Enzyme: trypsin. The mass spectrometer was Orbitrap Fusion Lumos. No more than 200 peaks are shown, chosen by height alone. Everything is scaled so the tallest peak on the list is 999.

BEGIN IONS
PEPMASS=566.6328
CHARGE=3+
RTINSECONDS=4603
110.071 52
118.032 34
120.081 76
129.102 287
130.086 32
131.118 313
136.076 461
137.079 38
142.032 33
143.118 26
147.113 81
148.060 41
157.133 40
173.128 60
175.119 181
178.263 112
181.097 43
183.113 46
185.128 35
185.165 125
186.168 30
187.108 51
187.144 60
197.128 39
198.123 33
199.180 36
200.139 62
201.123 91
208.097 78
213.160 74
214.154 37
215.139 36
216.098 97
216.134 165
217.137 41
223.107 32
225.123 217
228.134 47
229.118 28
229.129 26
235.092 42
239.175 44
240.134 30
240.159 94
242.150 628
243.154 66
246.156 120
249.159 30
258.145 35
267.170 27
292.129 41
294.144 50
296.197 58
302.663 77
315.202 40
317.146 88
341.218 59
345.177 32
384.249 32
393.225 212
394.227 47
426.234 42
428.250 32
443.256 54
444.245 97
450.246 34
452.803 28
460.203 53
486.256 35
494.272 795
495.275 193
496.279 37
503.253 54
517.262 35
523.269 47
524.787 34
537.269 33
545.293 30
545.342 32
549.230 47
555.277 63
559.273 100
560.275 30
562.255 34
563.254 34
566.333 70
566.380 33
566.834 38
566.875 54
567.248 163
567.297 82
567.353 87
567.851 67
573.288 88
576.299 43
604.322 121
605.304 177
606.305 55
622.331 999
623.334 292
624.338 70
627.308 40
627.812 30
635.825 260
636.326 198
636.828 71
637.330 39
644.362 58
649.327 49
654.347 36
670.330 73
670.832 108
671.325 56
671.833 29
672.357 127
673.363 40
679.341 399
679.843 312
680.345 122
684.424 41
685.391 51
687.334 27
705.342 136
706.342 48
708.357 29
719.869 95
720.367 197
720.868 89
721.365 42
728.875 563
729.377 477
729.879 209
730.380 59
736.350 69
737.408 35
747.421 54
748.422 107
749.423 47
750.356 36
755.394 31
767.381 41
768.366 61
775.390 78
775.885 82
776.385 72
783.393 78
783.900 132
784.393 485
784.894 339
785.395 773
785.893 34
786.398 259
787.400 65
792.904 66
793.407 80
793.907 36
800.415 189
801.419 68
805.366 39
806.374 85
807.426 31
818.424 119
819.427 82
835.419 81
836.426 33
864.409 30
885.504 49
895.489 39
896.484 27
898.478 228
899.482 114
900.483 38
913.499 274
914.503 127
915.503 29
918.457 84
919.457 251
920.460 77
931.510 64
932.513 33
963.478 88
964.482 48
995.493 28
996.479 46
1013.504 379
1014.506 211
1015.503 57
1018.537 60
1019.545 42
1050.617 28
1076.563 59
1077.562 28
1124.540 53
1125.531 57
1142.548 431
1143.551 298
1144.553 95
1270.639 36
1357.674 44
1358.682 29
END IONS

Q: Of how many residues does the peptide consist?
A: 14 residues long.

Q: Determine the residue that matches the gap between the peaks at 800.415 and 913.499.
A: The step is 113.084; leucine or isoleucine (L/I) has residue mass 113.084 and matches it.

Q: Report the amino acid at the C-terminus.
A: That is arginine (R).

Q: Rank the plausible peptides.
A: LQVSKEDLYQTFAR - secure, 99%

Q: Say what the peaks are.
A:
120.081 Imm-F
136.076 Imm-Y
137.079 Imm-Y isotope
175.119 y1
187.108 int(VS)
198.123 int(SK-H2O)
200.139 int(QV-CO)
201.123 int(DL-CO)
214.154 a2
216.134 int(SK)
217.137 int(SK) isotope
225.123 b2-NH3
228.134 int(QV)
229.118 int(DL)
229.129 y2-NH3
240.134 int(KE-H2O)
242.150 b2
243.154 b2 isotope
246.156 y2
258.145 int(KE)
292.129 int(YQ)
302.663 y5-H2O^2
315.202 int(VSK)
341.218 b3
345.177 int(SKE)
393.225 y3
394.227 y3 isotope
428.250 b4
444.245 int(VSKE)
460.203 int(SKED)
486.256 y12^3
494.272 y4
495.275 y4 isotope
496.279 y4 2nd isotope
604.322 y5-H2O
605.304 y5-NH3
606.305 y5-NH3 isotope
622.331 y5
623.334 y5 isotope
624.338 y5 2nd isotope
627.308 y10-NH3^2
627.812 y10-NH3^2 isotope
635.825 y10^2
636.326 y10^2 isotope
636.828 y10^2 2nd isotope
637.330 y10^2 3rd isotope
670.330 y11-H2O^2
670.832 y11-NH3^2
679.341 y11^2
679.843 y11^2 isotope
680.345 y11^2 2nd isotope
685.391 b6
719.869 y12-H2O^2
720.367 y12-NH3^2
720.868 y12-NH3^2 isotope
721.365 y12-NH3^2 2nd isotope
728.875 y12^2
729.377 y12^2 isotope
729.879 y12^2 2nd isotope
730.380 y12^2 3rd isotope
767.381 y6-H2O
768.366 y6-NH3
783.393 b7-NH3
783.900 y13-H2O^2
784.393 y13-NH3^2
784.894 y13-NH3^2 isotope
785.395 y6
786.398 y6 isotope
787.400 y6 2nd isotope
792.904 y13^2
793.407 y13^2 isotope
793.907 y13^2 2nd isotope
800.415 b7
801.419 b7 isotope
885.504 a8
895.489 b8-H2O
898.478 y7
899.482 y7 isotope
900.483 y7 2nd isotope
913.499 b8
914.503 b8 isotope
915.503 b8 2nd isotope
995.493 y8-H2O
996.479 y8-NH3
1013.504 y8
1014.506 y8 isotope
1015.503 y8 2nd isotope
1076.563 b9
1077.562 b9 isotope
1124.540 y9-H2O
1125.531 y9-NH3
1142.548 y9
1143.551 y9 isotope
1144.553 y9 2nd isotope
1270.639 y10
1357.674 y11
1358.682 y11 isotope